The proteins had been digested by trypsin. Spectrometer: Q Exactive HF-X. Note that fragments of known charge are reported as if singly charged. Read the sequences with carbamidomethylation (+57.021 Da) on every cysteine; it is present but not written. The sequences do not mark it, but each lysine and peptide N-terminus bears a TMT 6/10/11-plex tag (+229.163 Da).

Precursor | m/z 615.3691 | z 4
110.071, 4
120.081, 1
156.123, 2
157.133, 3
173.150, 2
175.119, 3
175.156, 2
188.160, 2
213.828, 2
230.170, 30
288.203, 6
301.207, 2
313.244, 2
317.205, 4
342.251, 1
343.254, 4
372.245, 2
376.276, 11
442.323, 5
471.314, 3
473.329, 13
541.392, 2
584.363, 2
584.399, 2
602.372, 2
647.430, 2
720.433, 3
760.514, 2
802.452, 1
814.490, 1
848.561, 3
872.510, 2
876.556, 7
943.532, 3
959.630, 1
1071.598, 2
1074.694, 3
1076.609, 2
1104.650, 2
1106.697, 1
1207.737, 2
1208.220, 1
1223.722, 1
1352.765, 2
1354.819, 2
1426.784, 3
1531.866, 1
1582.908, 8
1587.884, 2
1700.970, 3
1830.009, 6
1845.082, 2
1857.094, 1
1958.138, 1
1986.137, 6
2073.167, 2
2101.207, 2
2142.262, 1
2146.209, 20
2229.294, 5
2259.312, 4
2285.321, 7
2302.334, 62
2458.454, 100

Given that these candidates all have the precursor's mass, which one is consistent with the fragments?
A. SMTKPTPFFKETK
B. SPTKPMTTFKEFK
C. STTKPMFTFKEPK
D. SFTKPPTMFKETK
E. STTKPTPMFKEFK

C (STTKPMFTFKEPK).

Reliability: secure, 99%
Annotation: 2458.454 -> precursor | 230.170 -> whole tag | 473.329 -> y2 | 376.276 -> y1 | 1582.908 -> y9 | 876.556 -> b4 | 1986.137 -> b11 | 317.205 -> b1 | 471.314 -> y4-H2O^2 | 848.561 -> a4 | 1207.737 -> y6 | 584.363 -> y3-H2O | 602.372 -> y3 | 1352.765 -> b8 | 1104.650 -> b6 | 1354.819 -> y7 | 2142.262 -> y12 | 1958.138 -> a11 | 1106.697 -> y5 | 1857.094 -> b10 | 120.081 -> immonium F | 959.630 -> y4